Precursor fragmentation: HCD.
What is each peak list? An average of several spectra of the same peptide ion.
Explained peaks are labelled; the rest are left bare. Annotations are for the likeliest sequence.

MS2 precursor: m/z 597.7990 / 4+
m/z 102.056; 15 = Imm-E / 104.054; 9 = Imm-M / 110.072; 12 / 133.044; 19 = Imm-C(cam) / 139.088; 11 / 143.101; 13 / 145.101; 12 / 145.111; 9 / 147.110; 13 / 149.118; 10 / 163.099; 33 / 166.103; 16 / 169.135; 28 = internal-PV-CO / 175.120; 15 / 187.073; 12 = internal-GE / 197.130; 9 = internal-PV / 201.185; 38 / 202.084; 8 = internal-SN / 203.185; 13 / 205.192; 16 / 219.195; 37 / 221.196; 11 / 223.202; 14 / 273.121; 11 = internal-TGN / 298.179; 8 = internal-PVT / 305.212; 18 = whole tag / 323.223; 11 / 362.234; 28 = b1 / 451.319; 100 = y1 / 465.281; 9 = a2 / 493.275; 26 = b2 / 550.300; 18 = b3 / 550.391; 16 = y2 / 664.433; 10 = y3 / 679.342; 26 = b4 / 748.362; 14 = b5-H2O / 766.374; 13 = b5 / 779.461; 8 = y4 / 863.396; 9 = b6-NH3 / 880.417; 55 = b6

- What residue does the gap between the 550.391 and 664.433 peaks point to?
  They sit 114.042 apart, and that matches asparagine (N) (residue mass 114.043).

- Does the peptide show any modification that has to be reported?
  Reportable modification: yes; an iTRAQ 8-plex tag on the N-terminus, carbamidomethylation on C13 and an iTRAQ 8-plex tag on K17.

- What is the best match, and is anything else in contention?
  - (+304.21)-GMGESNPVTGNTC(+57.02)DNVK(+304.21) (99%)

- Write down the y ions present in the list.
  y1, y2, y3 and y4.

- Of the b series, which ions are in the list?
  b1, b2, b3, b4, b5 and b6.